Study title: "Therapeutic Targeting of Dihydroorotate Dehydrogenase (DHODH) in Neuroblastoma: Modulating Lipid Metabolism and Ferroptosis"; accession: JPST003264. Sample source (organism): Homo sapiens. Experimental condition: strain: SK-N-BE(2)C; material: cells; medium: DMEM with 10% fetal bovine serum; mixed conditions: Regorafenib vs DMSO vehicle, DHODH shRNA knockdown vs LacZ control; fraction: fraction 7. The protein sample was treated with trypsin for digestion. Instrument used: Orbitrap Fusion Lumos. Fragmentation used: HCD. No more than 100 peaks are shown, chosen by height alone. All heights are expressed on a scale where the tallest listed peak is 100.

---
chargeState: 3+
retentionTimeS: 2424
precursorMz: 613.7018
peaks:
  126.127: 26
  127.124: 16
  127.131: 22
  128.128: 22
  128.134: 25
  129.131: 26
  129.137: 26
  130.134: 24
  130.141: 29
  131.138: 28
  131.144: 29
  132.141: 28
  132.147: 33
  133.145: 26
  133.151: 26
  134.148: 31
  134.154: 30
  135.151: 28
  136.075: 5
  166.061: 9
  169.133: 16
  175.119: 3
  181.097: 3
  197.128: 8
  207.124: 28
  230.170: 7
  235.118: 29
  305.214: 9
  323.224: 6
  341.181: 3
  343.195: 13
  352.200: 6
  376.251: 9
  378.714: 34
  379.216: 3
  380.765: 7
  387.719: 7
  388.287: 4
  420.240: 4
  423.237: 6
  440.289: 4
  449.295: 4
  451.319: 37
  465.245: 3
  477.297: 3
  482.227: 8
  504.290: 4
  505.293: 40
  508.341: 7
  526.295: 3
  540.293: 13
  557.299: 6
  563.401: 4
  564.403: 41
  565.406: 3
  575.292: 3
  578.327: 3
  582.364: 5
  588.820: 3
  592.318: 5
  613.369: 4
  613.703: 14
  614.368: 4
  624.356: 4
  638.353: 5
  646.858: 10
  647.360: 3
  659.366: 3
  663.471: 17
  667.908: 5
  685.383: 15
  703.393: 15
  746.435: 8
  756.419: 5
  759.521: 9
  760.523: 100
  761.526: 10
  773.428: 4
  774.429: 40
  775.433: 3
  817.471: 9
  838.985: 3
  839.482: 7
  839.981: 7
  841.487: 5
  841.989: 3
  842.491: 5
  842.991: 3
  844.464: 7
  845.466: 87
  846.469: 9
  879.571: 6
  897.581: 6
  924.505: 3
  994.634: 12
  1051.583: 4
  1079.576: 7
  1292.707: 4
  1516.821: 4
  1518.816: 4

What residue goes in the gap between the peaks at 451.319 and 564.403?
A residue mass of 113.084, that of leucine or isoleucine (L/I), matches the observed gap of 113.084.

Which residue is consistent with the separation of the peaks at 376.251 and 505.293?
Gap: 129.042 | Match: glutamate (E) | Residue mass: 129.043

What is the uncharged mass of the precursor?
From (m/z − 1.00728) × 3 we get 1838.084 Da.

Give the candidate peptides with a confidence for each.
[TMTpro]-AEPTAAPHPVLK[TMTpro]
How sure: 0.99

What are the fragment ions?
760.523,y4
845.466,b6
564.403,y2
505.293,b2
774.429,b5
451.319,y1
132.147,reporter ion
134.148,reporter ion
134.154,reporter ion
131.144,reporter ion
235.118,internal PH
130.141,reporter ion
131.138,reporter ion
132.141,reporter ion
135.151,reporter ion
207.124,internal PH-28
129.131,reporter ion
133.145,reporter ion
129.137,reporter ion
133.151,reporter ion
126.127,reporter ion
128.134,reporter ion
130.134,reporter ion
127.131,reporter ion
128.128,reporter ion
663.471,y3
127.124,reporter ion
169.133,internal PV-28
685.383,b4-18
703.393,b4
613.703,p^3
540.293,b8^2
994.634,y6
761.526,y4 M+1
376.251,b1
817.471,a6
846.469,b6 M+1
305.214,whole tag
197.128,internal PV
746.435,a5
1079.576,b8
380.765,y4^2
897.581,y5
667.908,y10^2
638.353,b10^2
756.419,b5-18
449.295,y5^2
1051.583,a8
775.433,b5 M+1
565.406,y2 M+1
924.505,b7-18
575.292,internal PTAAPH
588.820,b9^2
341.181,internal PTAA
477.297,a2

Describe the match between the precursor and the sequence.
Calculated m/z: 613.7043; error: -4.1 ppm.

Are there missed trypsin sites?
No site was missed.

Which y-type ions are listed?
y1, y2, y3, y4, y5, y6 and y10.